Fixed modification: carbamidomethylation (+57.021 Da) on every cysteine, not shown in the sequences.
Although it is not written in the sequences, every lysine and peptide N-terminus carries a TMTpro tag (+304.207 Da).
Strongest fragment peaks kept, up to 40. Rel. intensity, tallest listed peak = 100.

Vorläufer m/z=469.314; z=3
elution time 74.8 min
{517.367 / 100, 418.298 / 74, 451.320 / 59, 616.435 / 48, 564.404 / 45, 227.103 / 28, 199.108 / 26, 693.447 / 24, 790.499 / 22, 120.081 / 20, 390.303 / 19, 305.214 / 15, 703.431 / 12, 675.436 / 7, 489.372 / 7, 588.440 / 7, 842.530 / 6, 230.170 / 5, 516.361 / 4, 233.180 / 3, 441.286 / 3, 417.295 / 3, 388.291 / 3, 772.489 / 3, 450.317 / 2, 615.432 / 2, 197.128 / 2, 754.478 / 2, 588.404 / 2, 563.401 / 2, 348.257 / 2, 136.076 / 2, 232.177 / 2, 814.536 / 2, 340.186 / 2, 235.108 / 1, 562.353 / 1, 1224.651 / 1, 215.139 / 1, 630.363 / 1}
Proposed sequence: IVVPEIK - 99%
Calculated mass: 1404.9201 Da; Share of listed intensity explained: 86%; Backbone bonds with an ion: 6 of 6; Protein's organism: Rattus norvegicus
What each peak is:
- 197.13: int VP
- 199.11: int PE-CO
- 227.10: int PE
- 305.21: whole tag
- 340.19: int PEI
- 390.30: a1
- 418.30: b1
- 451.32: y1
- 489.37: a2
- 517.37: b2
- 564.40: y2
- 588.44: a3
- 616.44: b3
- 675.44: y3-H2O
- 693.45: y3
- 772.49: y4-H2O
- 790.50: y4
- 814.54: a5
- 842.53: b5

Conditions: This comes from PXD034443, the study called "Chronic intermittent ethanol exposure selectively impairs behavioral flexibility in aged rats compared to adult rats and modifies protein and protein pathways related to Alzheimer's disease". Derived from Rattus norvegicus. Experimental condition: material: hippocampus; time: aged (70 weeks old at start); tmt mix: ethanol gavage and water gavage rats; fraction: 12. Digestion was done with trypsin. Source instrument: Q Exactive HF.